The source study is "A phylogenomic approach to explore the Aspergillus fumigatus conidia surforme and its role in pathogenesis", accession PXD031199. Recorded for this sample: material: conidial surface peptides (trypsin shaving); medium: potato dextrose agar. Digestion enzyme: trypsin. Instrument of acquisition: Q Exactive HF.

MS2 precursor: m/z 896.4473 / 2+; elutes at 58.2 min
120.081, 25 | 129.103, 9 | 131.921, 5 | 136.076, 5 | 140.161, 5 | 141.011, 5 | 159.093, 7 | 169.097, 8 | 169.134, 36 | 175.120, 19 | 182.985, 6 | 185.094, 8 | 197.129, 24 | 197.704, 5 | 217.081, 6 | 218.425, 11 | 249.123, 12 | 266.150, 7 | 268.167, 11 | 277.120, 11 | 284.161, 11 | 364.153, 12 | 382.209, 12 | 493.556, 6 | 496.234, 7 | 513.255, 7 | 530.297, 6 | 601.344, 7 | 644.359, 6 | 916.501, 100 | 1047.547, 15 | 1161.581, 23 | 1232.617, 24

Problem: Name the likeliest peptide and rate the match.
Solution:
1) FESPVANMPAFANQLR (prob. 0.99)

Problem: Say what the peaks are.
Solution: 120.081 imm F, 169.097 int(PA), 169.134 int(PV-CO), 175.120 y1, 185.094 int(SP), 197.129 int(PV), 217.081 int(ES), 249.123 a2, 266.150 int(SPV-H2O), 268.167 int(PVA), 277.120 b2, 284.161 int(SPV), 364.153 b3, 382.209 int(PVAN), 601.344 y5, 916.501 y8, 1047.547 y9, 1161.581 y10, 1232.617 y11

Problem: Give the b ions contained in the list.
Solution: b2 and b3.